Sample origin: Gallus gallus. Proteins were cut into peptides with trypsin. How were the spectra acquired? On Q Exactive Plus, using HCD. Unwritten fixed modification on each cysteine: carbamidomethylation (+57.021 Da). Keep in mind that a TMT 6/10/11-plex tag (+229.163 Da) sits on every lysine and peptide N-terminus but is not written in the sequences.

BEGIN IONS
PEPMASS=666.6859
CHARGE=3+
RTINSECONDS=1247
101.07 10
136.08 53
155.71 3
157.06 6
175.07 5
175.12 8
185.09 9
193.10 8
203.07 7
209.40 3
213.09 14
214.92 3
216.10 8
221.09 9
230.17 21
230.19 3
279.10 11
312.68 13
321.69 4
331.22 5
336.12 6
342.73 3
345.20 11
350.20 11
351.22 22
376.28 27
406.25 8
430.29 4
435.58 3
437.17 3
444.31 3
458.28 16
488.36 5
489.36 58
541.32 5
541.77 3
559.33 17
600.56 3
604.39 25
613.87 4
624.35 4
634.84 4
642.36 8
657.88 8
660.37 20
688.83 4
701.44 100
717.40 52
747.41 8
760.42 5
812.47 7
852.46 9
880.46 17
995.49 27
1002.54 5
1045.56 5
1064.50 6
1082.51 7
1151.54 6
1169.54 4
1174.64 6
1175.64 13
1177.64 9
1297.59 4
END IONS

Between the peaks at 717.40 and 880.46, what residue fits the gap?
For a gap of 163.06, the match is tyrosine (Y), with residue mass 163.06.

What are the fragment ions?
376.28  y1 +K
489.36  y2 +L
604.39  y3 +D
701.44  y4 +P
351.22  y4²⁺
345.20  b1 +D
458.28  b2 +L
559.33  b3 +T
660.37  b4 +T
717.40  b5 +G
880.46  b6 +Y
995.49  b7 +D
1082.51  b8 +S
1169.54  b9 +S
812.47  y5-NH3
406.25  y5-H2O²⁺
541.32  b3-H2O
642.36  b4-H2O
1064.50  b8-H2O
1151.54  b9-H2O
430.29  a2
852.46  a6
157.06  int(SS-H2O)
175.07  int(SS)
185.09  int(PD-CO)
193.10  int(GY-CO)
203.07  int(DS)
213.09  int(PD)
216.10  int(SQ)
221.09  int(GY)
279.10  int(YD)
336.12  int(GYD)
101.07  immonium Q
136.08  immonium Y
230.17  tag ion

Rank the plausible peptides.
DLTTGYDSSQPDLK
Est. probability: 0.99

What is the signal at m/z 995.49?
Peak at m/z 995.49, assigned b7: the first 7 residues (DLTTGYD), charge 1+.

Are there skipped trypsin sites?
No missed cleavages.

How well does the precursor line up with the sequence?
Error in ppm: 0.0 (calculated m/z 666.6859).

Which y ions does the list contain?
y1, y2, y3 and y4.